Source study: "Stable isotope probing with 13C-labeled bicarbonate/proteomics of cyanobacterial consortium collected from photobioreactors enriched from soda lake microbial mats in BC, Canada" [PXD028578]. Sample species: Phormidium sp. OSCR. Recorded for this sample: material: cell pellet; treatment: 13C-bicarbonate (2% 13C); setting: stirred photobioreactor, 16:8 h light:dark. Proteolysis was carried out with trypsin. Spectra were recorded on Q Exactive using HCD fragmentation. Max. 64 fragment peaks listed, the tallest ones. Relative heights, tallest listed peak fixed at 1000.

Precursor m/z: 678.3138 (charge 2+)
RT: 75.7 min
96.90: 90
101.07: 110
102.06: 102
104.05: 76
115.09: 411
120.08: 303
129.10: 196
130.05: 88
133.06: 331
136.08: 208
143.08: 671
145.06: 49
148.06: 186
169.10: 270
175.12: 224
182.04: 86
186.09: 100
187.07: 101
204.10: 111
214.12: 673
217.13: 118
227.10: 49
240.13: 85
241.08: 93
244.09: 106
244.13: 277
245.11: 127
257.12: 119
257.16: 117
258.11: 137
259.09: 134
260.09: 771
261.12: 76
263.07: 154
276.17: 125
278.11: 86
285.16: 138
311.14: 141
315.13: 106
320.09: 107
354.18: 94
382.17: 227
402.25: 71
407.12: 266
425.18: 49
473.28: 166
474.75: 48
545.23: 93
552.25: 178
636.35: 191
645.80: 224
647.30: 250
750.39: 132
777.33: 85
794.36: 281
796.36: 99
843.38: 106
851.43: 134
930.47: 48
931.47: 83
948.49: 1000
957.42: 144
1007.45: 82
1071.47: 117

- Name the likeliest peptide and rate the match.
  {"AAAANYFKQDQE": "firm"}

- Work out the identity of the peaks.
  101.07 is imm. Q, 102.06 is imm. E, 115.09 is a2, 120.08 is imm. F, 130.05 is y1-H2O, 136.08 is imm. Y, 143.08 is b2, 148.06 is y1, 214.12 is b3, 257.12 is AAN internal, 257.16 is a4, 258.11 is y2-H2O, 259.09 is y2-NH3, 285.16 is b4, 382.17 is b5-NH3, 425.18 is NYF internal, 545.23 is b6-NH3, 647.30 is y5, 777.33 is y6-NH3, 794.36 is y6, 957.42 is y7, 1071.47 is y8

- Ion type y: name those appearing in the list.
  y1, y5, y6, y7 and y8.

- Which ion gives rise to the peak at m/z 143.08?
  m/z 143.08 is identified as b2, representing the first 2 residues (AA), charge 1+.

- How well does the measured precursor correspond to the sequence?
  By calculation the m/z is 678.3149, which means an error of -1.7 ppm.